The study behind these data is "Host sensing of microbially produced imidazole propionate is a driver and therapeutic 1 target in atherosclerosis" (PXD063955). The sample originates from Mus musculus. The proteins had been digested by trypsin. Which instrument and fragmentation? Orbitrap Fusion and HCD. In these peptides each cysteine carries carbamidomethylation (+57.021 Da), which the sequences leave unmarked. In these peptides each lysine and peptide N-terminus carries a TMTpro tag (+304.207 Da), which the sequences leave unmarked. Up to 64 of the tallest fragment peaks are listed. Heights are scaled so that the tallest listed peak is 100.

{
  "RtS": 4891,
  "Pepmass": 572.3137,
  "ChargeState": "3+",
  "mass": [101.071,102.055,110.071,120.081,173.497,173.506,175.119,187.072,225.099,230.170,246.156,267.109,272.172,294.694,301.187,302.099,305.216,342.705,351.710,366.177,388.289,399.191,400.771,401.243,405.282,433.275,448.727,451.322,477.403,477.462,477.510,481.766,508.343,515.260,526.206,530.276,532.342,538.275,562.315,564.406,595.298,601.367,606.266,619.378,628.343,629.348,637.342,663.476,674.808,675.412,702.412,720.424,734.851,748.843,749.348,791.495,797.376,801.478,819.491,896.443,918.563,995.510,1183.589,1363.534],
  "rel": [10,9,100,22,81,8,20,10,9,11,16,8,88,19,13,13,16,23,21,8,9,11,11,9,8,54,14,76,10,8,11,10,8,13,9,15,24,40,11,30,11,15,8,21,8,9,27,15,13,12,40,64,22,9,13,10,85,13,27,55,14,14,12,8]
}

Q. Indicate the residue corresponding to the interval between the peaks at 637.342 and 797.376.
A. That is a gap of 160.034, so it matches cysteine (C) with carbamidomethylation (residue mass 160.031).

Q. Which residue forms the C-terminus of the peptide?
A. Arginine (R).

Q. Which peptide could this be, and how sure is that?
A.
  QVSTVVCVHEPR | 99%

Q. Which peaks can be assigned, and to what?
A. 101.071 = Q immonium; 102.055 = E immonium; 110.071 = H immonium; 175.119 = y1; 267.109 = internal HE; 272.172 = y2; 305.216 = whole tag; 366.177 = internal VHE; 399.191 = y6^2; 405.282 = a1; 433.275 = b1; 448.727 = y7^2; 526.206 = internal CVHE; 532.342 = b2; 538.275 = y4; 601.367 = b3-H2O; 619.378 = b3; 637.342 = y5; 702.412 = b4-H2O; 720.424 = b4; 791.495 = a5; 797.376 = y6; 801.478 = b5-H2O; 819.491 = b5; 896.443 = y7; 918.563 = b6; 995.510 = y8; 1183.589 = y10

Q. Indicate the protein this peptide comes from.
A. N-acetylglucosamine-1-phosphodiester alpha-N-acetylglucosaminidase (Nagpa, Q8BJ48), residues 318 to 329.

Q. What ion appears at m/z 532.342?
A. At m/z 532.342 the ion is b2, which denotes the first 2 residues (QV), charge 1+.

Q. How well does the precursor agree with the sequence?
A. m/z (calc) = 572.3125; error = +2.1 ppm.

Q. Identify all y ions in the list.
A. y1, y2, y4, y5, y6, y7, y8 and y10.